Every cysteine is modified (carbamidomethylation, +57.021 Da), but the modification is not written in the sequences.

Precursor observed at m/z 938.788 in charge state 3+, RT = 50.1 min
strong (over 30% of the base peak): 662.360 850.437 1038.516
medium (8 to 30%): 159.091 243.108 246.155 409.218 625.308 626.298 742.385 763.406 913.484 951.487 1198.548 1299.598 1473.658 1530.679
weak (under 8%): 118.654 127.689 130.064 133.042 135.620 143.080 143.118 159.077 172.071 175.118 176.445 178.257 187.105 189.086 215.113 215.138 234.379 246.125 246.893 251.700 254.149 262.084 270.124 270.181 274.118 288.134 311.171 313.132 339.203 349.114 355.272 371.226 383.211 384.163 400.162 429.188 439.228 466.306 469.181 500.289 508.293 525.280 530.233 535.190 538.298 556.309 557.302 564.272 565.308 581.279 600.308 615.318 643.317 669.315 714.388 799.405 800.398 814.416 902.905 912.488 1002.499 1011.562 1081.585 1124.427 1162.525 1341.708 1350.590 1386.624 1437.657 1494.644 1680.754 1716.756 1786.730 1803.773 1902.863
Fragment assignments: 175.118 [y1 +R], 246.155 [y2 +A], 409.218 [y3 +Y], 565.308 [y5 +GV], 662.360 [y6 +P], 763.406 [y7 +T], 850.437 [y8 +S], 951.487 [y9 +T], 1038.516 [y10 +S], 1198.548 [y11 +C], 1299.598 [y12 +T], 1386.624 [y13 +S], 1473.658 [y14 +S], 1530.679 [y15 +G], 1716.756 [y16 +W], 1902.863 [y18 +VS], 172.071 [b2 +NG], 243.108 [b3 +A], 429.188 [b4 +W], 530.233 [b5 +T], 643.317 [b6 +L], 742.385 [b7 +V], 799.405 [b8 +G], 912.488 [b9 +I], 1011.562 [b10 +V], 625.308 [b6-H2O], 215.113 [a3], 615.318 [a6], 714.388 [a7], 187.105 [internal VS], 189.086 [internal ST], 215.138 [internal TL], 246.125 [internal SW-CO], 254.149 [internal PGV], 262.084 [internal TC], 270.124 [internal WT-H2O], 270.181 [internal LVG], 274.118 [internal SW], 288.134 [internal WT], 349.114 [internal STC], 371.226 [internal TLVG], 133.042 [immonium C(cam)], 159.091 [immonium W]
Peptide: NGAWTLVGIVSWGSSTCSTSTPGVYAR, probability 99%
Formula: C123H188N34O40S | Monoisotopic mass: 2813.3443 Da | Intensity explained: 78% | Bond coverage: 24 of 26 | Stretches of unproven order: N1-G2, G23-V24

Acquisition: The protease used was trypsin. The peptide ions were fragmented by HCD.